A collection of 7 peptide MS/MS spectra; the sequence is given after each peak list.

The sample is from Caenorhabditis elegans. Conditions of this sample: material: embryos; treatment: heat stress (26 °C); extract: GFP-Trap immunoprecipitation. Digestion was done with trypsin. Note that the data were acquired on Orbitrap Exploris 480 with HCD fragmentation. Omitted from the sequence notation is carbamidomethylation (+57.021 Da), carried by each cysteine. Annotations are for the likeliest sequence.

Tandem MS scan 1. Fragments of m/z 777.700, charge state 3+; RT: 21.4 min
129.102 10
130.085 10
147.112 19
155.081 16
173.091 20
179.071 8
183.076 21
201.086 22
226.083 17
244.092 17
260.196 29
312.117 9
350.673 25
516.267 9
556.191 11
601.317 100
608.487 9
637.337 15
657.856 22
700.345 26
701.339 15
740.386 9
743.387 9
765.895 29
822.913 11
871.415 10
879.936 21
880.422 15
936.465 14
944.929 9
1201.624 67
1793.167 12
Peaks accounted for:
129.102 → y1-H2O
130.085 → y1-NH3
147.112 → y1
173.091 → a2
183.076 → b2-H2O
201.086 → b2
226.083 → int EN-H2O
244.092 → int EN
260.196 → y2
312.117 → b3-H2O
516.267 → int QHHI
556.191 → b5-NH3
601.317 → y10++
657.856 → y11++
765.895 → y13++
822.913 → y14++
871.415 → y15-NH3++
879.936 → y15++
1201.624 → y10
Proposed sequence: EAENENNSEIPEQHHIAEIK (0.90)
Calculated mass: 2330.0775 Da | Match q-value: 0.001

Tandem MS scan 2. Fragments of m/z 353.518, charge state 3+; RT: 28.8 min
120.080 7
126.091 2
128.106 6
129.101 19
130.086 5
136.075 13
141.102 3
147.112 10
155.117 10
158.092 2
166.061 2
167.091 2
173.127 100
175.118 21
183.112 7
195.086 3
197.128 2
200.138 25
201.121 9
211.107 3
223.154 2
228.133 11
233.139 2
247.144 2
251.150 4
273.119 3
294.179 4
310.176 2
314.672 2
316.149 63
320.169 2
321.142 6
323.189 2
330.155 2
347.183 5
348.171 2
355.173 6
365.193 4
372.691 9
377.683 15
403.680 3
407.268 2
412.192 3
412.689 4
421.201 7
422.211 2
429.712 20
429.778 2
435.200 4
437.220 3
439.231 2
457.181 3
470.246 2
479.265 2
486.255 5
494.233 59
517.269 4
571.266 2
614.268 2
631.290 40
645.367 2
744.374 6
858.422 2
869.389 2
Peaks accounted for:
120.080 → Imm-F
158.092 → y1-NH3
167.091 → int HG-CO
173.127 → a2
175.118 → y1
183.112 → b2-H2O
195.086 → int HG
200.138 → int LN-CO
201.121 → b2
223.154 → int LH-CO
228.133 → int LN
251.150 → int LH
273.119 → y2-NH3
316.149 → y5++
365.193 → int NLH
372.691 → y6++
421.201 → y7-NH3++
422.211 → int NLHG
429.712 → y7++
457.181 → int HGFD
486.255 → y8++
494.233 → y4
614.268 → y5-NH3
631.290 → y5
744.374 → y6
858.422 → y7
Proposed sequence: SLNLHGFDR (0.99)
Calculated mass: 1057.5305 Da | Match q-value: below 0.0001

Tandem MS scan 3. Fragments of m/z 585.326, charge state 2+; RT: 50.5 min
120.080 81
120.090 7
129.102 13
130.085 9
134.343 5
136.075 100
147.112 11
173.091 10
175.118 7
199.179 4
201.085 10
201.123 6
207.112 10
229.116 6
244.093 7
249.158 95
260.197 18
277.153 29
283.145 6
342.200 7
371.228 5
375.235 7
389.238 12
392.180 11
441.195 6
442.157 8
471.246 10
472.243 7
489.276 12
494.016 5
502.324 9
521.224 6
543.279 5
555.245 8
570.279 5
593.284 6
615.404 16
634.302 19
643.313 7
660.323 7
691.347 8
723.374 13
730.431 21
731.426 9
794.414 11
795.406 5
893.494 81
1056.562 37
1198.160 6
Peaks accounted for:
129.102 → y1-H2O
130.085 → y1-NH3
136.075 → Imm-Y
147.112 → y1
201.123 → int DL-CO
229.116 → int DL
249.158 → a2
260.197 → y2
277.153 → b2
342.200 → int DLI
371.228 → y3-H2O
389.238 → y3
392.180 → int YDL
442.157 → int YYD
471.246 → int DLIE
502.324 → y4
555.245 → b4
615.404 → y5
730.431 → y6
893.494 → y7
1056.562 → y8
Proposed sequence: IYYDLIELK (0.99)
Calculated mass: 1168.6380 Da | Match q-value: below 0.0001

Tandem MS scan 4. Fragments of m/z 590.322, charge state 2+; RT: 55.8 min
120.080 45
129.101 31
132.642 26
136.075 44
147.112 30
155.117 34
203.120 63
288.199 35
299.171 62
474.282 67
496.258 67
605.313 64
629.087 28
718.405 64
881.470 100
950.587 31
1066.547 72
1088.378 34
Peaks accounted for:
136.075 → Imm-Y
288.199 → y2
299.171 → b3
474.282 → y3
605.313 → y4
718.405 → y5
881.470 → y6
1066.547 → y8
Proposed sequence: LGQYLMWLR (0.99)
Calculated mass: 1178.6270 Da | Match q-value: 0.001

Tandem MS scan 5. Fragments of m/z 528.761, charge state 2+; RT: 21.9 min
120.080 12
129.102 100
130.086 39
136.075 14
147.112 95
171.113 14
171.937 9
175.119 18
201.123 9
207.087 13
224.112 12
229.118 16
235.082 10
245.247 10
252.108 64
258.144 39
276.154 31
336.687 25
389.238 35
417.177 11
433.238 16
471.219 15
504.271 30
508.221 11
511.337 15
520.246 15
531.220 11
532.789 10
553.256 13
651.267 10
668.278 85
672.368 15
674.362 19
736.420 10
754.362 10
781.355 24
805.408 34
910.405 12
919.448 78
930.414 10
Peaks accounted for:
129.102 → y1-H2O
130.086 → y1-NH3
147.112 → y1
171.113 → int GI
201.123 → int ID-CO
224.112 → a2
229.118 → int ID
235.082 → b2-NH3
252.108 → b2
258.144 → y2-H2O
276.154 → y2
389.238 → y3
417.177 → int MGID
504.271 → y4
520.246 → precursor-NH3++
553.256 → b5
668.278 → b6
674.362 → y6
781.355 → b7
805.408 → y7
910.405 → b8
919.448 → y8
Proposed sequence: HNMGIDIEK (0.99)
Calculated mass: 1055.5070 Da | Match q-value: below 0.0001

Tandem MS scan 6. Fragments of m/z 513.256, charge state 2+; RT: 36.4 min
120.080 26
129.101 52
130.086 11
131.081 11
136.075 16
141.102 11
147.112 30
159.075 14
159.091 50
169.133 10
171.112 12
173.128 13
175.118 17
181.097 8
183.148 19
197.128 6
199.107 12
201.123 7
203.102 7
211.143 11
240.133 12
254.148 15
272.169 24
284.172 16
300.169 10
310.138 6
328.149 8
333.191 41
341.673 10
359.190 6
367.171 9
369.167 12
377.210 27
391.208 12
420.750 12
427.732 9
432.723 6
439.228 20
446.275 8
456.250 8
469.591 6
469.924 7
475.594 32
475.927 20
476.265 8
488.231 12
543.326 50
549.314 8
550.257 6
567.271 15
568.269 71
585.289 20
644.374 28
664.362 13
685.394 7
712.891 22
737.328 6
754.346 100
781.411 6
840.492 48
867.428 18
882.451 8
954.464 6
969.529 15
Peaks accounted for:
131.081 → a2
136.075 → Imm-Y
159.075 → b2
159.091 → Imm-W
175.118 → y1
254.148 → b3-H2O
369.167 → y5-NH3++
439.228 → y3
550.257 → y4-H2O
568.269 → y4
754.346 → y5
867.428 → y6
954.464 → y7
Proposed sequence: ASLWETYR (0.99)
Calculated mass: 1024.4978 Da | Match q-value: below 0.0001

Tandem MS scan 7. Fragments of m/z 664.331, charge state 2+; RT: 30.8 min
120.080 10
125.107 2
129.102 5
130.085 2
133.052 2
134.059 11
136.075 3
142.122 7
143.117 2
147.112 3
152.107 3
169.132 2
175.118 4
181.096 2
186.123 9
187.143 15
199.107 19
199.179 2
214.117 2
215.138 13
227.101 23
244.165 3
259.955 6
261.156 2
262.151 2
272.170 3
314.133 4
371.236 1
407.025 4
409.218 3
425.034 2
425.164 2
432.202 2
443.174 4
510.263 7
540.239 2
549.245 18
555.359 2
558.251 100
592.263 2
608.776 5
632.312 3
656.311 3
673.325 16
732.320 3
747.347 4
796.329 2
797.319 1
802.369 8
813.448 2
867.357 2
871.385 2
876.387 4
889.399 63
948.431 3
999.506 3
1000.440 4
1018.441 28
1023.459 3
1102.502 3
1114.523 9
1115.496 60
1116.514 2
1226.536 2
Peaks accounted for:
175.118 → y1
186.123 → a2
214.117 → b2
272.170 → y2
371.236 → y3
555.359 → y5
813.448 → y7
999.506 → y9
1114.523 → y10
Proposed sequence: NVDGEEEALVPR (0.90)
Calculated mass: 1326.6416 Da | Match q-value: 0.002